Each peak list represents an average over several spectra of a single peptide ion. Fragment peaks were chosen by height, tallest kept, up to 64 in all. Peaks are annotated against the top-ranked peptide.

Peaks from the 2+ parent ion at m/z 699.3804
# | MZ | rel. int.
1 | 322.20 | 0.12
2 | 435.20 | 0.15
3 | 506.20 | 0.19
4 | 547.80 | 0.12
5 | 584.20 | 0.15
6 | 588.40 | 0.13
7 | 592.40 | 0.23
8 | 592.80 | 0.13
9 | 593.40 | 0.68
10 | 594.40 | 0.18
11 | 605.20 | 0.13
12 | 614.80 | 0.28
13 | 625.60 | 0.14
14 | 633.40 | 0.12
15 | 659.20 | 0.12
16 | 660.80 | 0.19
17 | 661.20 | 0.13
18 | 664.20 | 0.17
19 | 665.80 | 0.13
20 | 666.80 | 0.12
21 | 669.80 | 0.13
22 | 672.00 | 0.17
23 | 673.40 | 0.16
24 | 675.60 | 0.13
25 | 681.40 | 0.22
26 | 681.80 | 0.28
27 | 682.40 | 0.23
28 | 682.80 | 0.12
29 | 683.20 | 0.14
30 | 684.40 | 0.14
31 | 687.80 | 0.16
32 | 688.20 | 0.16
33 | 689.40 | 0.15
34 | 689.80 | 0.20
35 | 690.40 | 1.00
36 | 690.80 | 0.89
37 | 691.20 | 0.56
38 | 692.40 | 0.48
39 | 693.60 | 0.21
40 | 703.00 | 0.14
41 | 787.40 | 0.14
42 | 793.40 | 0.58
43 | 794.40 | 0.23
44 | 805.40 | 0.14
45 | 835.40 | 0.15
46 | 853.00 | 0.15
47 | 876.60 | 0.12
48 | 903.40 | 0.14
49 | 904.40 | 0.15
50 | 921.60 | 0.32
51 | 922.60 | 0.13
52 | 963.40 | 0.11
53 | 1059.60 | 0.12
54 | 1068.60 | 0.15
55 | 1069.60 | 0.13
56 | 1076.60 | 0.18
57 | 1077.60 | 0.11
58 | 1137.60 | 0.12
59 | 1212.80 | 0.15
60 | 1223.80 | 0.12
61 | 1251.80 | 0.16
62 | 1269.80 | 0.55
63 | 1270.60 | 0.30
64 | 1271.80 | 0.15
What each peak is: [(322.20, "y2"), (435.20, "y3"), (506.20, "y4"), (588.40, "b6-NH3"), (593.40, "y5"), (594.40, "y5 isotope"), (605.20, "b6"), (690.40, "p-H2O 2+"), (692.40, "y6"), (693.60, "y6 isotope"), (787.40, "b8-H2O"), (793.40, "y7"), (794.40, "y7 isotope"), (805.40, "b8"), (921.60, "y8"), (922.60, "y8 isotope"), (963.40, "b10"), (1059.60, "b11-NH3"), (1068.60, "y9"), (1069.60, "y9 isotope"), (1076.60, "b11"), (1077.60, "b11 isotope"), (1137.60, "y10-H2O"), (1212.80, "y11"), (1223.80, "b12"), (1269.80, "y12")]
Interpretation: KGGSFQTVSALFR (prob. 99%)
Formula: C63H100N18O18
Monoisotopic mass: 1396.7463 Da
Cleavages seen: 11 of 12
Order taken from the database: G3-S4

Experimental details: Organism: Danio rerio. The fragmentation method was CID. Low-resolution MS/MS; allow 0.5 m/z on fragment masses.